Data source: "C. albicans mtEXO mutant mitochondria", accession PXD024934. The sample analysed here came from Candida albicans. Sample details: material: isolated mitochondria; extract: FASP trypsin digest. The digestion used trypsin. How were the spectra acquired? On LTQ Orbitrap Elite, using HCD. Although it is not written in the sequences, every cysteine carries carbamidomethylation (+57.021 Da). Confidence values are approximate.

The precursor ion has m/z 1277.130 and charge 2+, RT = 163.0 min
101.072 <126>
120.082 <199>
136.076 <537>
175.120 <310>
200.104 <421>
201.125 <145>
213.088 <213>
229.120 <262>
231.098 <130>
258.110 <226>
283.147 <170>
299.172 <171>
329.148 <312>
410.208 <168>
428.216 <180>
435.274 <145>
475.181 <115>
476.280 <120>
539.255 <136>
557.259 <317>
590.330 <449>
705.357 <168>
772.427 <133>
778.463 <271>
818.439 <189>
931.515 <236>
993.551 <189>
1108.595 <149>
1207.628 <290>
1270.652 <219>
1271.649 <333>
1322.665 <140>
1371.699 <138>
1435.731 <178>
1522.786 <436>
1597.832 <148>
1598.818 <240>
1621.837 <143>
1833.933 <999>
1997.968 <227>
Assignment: EVAQEYPDVSLDFELLDNTSLR - 99%
PTMs: none
Calculated mass: 2552.2282 Da
Intensity explained: 73%
Protein match: Isocitrate dehydrogenase [NAD] subunit 2, mitochondrial (IDH2, A0A1D8PGS5)
Protein's organism: Candida albicans
Order not shown by the fragments: E1-V2, A3-Q4, P7-D8, F13-E14, T19-L21
Ions assigned:
m/z 101.072: imm(Q)
m/z 120.082: imm(F)
m/z 136.076: imm(Y)
m/z 175.120: y1
m/z 200.104: int(AQ)
m/z 201.125: a2
m/z 213.088: int(PD)
m/z 229.120: b2
m/z 258.110: int(QE)
m/z 299.172: int(VAQ)
m/z 329.148: int(AQE)
m/z 410.208: b4-18
m/z 428.216: b4
m/z 476.280: y4
m/z 539.255: b5-18
m/z 557.259: b5
m/z 590.330: y5
m/z 705.357: y6
m/z 818.439: y7
m/z 931.515: y8
m/z 1207.628: y10
m/z 1322.665: y11
m/z 1435.731: y12
m/z 1522.786: y13
m/z 1621.837: y14
m/z 1833.933: y16